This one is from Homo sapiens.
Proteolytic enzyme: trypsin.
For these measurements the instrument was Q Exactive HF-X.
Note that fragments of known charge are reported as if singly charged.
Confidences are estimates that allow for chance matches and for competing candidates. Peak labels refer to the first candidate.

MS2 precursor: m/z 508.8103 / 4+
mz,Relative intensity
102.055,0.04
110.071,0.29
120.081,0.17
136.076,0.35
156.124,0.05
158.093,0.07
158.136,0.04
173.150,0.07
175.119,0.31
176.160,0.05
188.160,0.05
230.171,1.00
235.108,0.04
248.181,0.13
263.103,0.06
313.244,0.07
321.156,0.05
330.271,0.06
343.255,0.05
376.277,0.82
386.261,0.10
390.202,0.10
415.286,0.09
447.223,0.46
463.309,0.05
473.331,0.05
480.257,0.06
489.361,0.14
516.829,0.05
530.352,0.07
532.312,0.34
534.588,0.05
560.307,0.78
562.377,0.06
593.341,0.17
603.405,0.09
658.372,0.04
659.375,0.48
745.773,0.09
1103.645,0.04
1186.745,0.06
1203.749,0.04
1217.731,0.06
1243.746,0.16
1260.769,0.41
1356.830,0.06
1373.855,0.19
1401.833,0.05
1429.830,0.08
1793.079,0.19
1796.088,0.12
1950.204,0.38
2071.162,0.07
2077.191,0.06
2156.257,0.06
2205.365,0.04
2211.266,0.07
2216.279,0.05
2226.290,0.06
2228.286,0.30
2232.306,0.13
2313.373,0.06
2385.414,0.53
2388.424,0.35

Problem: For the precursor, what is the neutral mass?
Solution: A neutral mass of 2031.212 Da follows from (m/z − 1.00728) × 4.

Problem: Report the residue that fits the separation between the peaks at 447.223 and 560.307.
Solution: Observed 113.084, residue mass 113.084, matched to leucine or isoleucine (L/I).

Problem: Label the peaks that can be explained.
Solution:
cleaved tag 230.171
y1 376.277
b3 560.307
b4 659.375
b2 447.223
y8 1260.769
a3 532.312
y9 1373.855
y2 489.361
b1 390.202
y3 603.405
b10 1429.830
b7 1186.745
y9-17 1356.830
a10 1401.833
imm. E 102.055
y7 1203.749

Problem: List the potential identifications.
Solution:
#1 [TMT6plex]-C[Carbamidomethyl]GLVIGK[TMT6plex]GGENIK[TMT6plex] | 99%